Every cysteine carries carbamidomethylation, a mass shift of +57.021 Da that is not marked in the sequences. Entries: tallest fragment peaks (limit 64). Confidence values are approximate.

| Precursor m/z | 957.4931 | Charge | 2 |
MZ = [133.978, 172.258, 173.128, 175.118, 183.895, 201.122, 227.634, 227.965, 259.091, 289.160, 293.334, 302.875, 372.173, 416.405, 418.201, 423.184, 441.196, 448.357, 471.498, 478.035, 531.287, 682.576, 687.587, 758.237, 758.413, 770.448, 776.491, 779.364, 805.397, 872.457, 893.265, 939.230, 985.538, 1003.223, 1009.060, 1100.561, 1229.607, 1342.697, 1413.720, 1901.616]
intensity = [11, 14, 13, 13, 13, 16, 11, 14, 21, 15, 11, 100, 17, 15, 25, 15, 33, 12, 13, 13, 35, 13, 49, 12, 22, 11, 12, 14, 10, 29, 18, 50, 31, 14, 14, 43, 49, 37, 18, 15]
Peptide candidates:
1) EEISLLEDLNQVIENR | secure
Molecular formula: C81H136N22O31
Error: -1.3 ppm
Explained intensity: 45%
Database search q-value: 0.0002
Protein match: Sarcalumenin (Srl, Q7TQ48)
Protein positions: 309-324
Observed mass: 1912.972 Da
Residues the ladder does not order: S4-L5, Q11-V12
Fragment matches:
1229.607 → y10
1100.561 → y9
1342.697 → y11
531.287 → y4
441.196 → b4-H2O
985.538 → y8
872.457 → y7
418.201 → y3
758.413 → y6
259.091 → b2
372.173 → b3
201.122 → int IS
289.160 → y2
173.128 → int IS-CO
175.118 → y1

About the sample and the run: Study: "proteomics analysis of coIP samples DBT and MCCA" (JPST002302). Sample organism: Mus musculus. Sample conditions: genotype: wild type; treatment: anti-DBT antibody pull-down. Proteolysis was carried out with trypsin. The instrument was Q Exactive, and the fragmentation method was HCD.